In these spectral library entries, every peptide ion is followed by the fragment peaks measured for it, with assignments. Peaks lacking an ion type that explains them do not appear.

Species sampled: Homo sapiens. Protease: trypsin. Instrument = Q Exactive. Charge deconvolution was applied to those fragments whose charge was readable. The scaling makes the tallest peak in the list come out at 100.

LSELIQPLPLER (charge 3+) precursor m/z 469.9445
101.071 = 26 = immonium Q
102.055 = 6 = immonium E
173.127 = 3 = a2
175.119 = 21 = y1
183.112 = 3 = b2-H2O
183.149 = 23 = int PL-CO
201.123 = 8 = b2
211.144 = 6 = int PL
217.082 = 6 = int SE
227.175 = 2 = int LI
242.149 = 5 = int IQ
243.134 = 8 = int EL
257.652 = 8 = y4++
287.133 = 3 = y2-NH3
304.162 = 2 = y2
312.155 = 16 = b3-H2O
330.166 = 29 = b3
340.187 = 2 = int PLE
355.234 = 3 = int LIQ
415.257 = 3 = a4
425.238 = 3 = b4-H2O
443.250 = 31 = b4
497.270 = 10 = y4-NH3
514.298 = 100 = y4
538.323 = 2 = b5-H2O
556.332 = 8 = b5
724.434 = 33 = y6
Posterior probability: 99%

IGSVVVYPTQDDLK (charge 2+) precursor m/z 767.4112
129.102 = 52 = y1-H2O
136.076 = 25 = immonium Y
147.113 = 13 = y1
171.113 = 38 = b2
187.108 = 10 = int SV
199.144 = 11 = int VV
240.134 = 33 = b3-H2O
258.145 = 28 = b3
329.218 = 15 = a4
339.202 = 41 = b4-H2O
343.197 = 38 = int GSVV
357.213 = 13 = b4
456.281 = 15 = b5
557.217 = 13 = int PTQDD
816.409 = 100 = y7
979.472 = 78 = y8
1078.547 = 46 = y9
1177.601 = 27 = y10
Posterior probability: 99%

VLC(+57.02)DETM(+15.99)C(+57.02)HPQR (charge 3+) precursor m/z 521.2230
133.043 = 40 = immonium C(cam)
175.119 = 28 = y1
185.164 = 100 = a2
213.159 = 20 = b2
400.229 = 84 = y3
405.106 = 6 = int C(+57.02)DE
537.288 = 8 = y4
697.321 = 14 = y5
1189.469 = 8 = y9
1349.500 = 26 = y10
Posterior probability: 99%

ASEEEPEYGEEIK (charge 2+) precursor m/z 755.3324
129.102 = 38 = y1-H2O
130.086 = 10 = y1-NH3
131.081 = 9 = a2
141.066 = 11 = b2-H2O
147.112 = 35 = y1
159.076 = 16 = b2
199.072 = 9 = int SE-H2O
217.081 = 13 = int SE
227.103 = 11 = int EP
241.082 = 9 = int EE-H2O
259.093 = 31 = int EE
270.108 = 28 = b3-H2O
346.125 = 9 = int SEE
417.162 = 8 = b4
482.735 = 17 = y8++
575.296 = 14 = y5
705.270 = 12 = int PEYGEE
738.365 = 12 = y6
964.463 = 100 = y8
1093.505 = 14 = y9
1204.534 = 8 = y10-H2O
1222.534 = 12 = y10
Posterior probability: 99%

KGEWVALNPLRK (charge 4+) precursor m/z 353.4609
112.087 = 7 = immonium R-NH3
129.102 = 20 = y1-H2O
143.118 = 6 = int VA-CO
147.113 = 4 = y1
157.133 = 79 = int AL-CO
159.091 = 30 = immonium W
169.097 = 6 = b2-NH3
171.113 = 6 = int VA
185.128 = 29 = int AL
186.121 = 6 = b2
187.071 = 4 = int GE
228.135 = 12 = int LN
315.165 = 10 = b3
473.251 = 8 = a4
483.233 = 4 = b4-H2O
501.244 = 33 = b4
513.350 = 100 = y4
610.366 = 20 = y5-NH3
627.393 = 75 = y5
740.476 = 12 = y6
811.513 = 23 = y7
1410.818 = 14 = precursor
Posterior probability: 99%